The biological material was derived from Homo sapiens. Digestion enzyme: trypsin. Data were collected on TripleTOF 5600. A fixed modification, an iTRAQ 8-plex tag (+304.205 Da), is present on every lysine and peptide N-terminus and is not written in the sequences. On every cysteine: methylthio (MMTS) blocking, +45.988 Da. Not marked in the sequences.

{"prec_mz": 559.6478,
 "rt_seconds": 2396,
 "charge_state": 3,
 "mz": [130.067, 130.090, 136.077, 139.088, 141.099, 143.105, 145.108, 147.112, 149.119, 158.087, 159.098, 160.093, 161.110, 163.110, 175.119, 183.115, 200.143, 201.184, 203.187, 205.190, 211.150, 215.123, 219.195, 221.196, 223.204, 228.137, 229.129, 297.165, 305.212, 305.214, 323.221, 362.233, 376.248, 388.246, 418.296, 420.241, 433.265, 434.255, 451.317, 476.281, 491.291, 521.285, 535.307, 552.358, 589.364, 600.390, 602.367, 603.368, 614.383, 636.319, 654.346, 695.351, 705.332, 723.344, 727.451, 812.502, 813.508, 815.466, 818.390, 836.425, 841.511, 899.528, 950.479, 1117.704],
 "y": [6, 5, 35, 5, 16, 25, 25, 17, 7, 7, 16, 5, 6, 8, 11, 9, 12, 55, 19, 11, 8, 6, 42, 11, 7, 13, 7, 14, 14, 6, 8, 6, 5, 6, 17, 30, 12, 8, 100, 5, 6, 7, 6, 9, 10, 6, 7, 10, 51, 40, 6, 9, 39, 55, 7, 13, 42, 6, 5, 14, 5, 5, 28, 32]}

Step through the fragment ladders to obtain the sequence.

The 3+ precursor at m/z 559.6478 corresponds to a neutral mass of 1675.922 Da.

The y-ion series, read from the C-terminus, with a start of 19.018 (water plus a proton):
y1 451.317: +432.299 = K(+304.21)
y2 614.383: +163.066 = Y
y3 727.451: +113.068 = L/I
y4 841.511: +114.060 = N
Between the last y ion and the whole peptide (MH+): 835.42 = a gap of unknown composition

We read the b series from the N-terminus, starting from a proton (1.007):
b1 420.241: +419.234 = D with the terminal +304.21
b2 521.285: +101.044 = T
b3 636.319: +115.034 = D
b4 723.344: +87.025 = S
b5 836.425: +113.081 = L/I
b6 950.479: +114.054 = N
Remainder from the last b ion to MH+ minus water: 708.44 = a gap of unknown composition

The matching peptide is DTDSINLYK; 1675.924 Da is its calculated mass. The steps do not tell L from I, so the letters chosen there are not shown by the ladders.

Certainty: 99%
Fragment annotation:
136.077: imm(Y)
305.212: cleaved tag
420.241: b1
451.317: y1
521.285: b2
614.383: y2
636.319: b3
695.351: a4
705.332: b4-H2O
723.344: b4
727.451: y3
836.425: b5
841.511: y4
950.479: b6